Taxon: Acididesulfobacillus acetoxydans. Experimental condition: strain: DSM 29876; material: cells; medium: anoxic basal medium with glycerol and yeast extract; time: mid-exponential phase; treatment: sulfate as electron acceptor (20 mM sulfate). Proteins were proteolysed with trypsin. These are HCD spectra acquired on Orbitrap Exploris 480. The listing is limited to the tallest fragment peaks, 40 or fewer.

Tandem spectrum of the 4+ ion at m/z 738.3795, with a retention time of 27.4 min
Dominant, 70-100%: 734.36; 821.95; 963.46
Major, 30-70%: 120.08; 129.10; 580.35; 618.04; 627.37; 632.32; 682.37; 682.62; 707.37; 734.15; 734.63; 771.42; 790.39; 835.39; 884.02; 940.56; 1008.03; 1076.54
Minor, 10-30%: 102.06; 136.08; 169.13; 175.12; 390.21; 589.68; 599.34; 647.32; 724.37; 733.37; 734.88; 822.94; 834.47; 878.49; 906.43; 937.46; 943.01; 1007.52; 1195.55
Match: RQMSVSTFEEITKSEPERSLTEPLR
Chance of being right: 90%
Not ruled out: none found
PTMs: none
Formula: C125H208N36O44S
Calculated mass: 2949.4866 Da
Precursor error: +0.8 ppm
Backbone bonds with an ion: 9 of 24
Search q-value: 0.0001
Neutral mass: 2949.489 Da
Residues the ladder does not order: R1-T7, S14-E15, P16-L24
What each peak is: 102.06: immonium E | 120.08: immonium F | 175.12: y1 | 599.34: y10++ | 707.37: y12++ | 771.42: y13++ | 790.39: b7 | 821.95: y14++ | 878.49: y15++ | 937.46: b8 | 943.01: y16++ | 1007.52: y17++ | 1008.03: y17++ M+1 | 1195.55: b10